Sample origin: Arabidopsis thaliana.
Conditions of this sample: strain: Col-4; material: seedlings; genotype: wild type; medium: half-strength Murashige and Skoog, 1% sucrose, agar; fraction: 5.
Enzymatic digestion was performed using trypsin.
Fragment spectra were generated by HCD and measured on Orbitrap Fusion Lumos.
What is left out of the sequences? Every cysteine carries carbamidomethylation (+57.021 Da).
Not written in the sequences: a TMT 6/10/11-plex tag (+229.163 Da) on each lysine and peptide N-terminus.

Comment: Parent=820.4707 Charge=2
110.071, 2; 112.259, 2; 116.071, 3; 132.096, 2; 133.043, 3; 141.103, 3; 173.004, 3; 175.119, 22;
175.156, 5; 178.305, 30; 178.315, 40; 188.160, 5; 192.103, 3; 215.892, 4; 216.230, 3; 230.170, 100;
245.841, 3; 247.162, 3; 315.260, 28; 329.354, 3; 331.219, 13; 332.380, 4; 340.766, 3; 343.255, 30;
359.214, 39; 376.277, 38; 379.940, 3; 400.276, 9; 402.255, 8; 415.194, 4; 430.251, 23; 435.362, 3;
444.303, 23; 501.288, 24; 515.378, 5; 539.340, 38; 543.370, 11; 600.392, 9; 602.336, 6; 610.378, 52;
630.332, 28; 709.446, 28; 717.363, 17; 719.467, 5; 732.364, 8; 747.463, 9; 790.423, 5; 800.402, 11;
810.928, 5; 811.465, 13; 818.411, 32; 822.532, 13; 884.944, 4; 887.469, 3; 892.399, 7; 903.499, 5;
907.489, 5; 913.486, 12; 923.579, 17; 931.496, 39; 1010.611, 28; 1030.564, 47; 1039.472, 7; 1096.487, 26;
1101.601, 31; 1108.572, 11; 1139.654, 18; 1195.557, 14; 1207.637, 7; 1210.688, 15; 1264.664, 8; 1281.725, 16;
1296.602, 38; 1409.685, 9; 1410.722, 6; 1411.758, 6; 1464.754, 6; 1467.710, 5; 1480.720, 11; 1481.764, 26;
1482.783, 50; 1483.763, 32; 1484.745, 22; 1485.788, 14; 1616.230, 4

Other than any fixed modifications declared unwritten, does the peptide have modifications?
No, none to report.

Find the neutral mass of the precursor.
Evaluating 2 × (m/z − 1.00728) gives 1638.927 Da.

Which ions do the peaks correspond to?
230.170  intact tag
610.378  y3
1030.564  b8
931.496  b7
359.214  b1
376.277  y1
539.340  y2
818.411  b6
1101.601  b9
630.332  b4
1010.611  y7
709.446  y4
501.288  b3
430.251  b2
1139.654  y8
923.579  y6
717.363  b5
1281.725  y10
1210.688  y9
331.219  a1
811.465  precursor-18^2
822.532  y5
913.486  b7-18
800.402  b6-18
402.255  a2
1264.664  b10
602.336  a4
903.499  a7

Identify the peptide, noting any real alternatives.
EAAESTLVAYK
Match probability: 99%
Likely also present: ITVGFCSNVQER [z=2] - y1 175.119, b2 444.303, b3 543.370, b4 600.392, y6 732.364, b5 747.463, y7 892.399, b6 907.489, y8 1039.472, y9 1096.487, b8 1108.572, y10 1195.557, b9 1207.637, y11 1296.602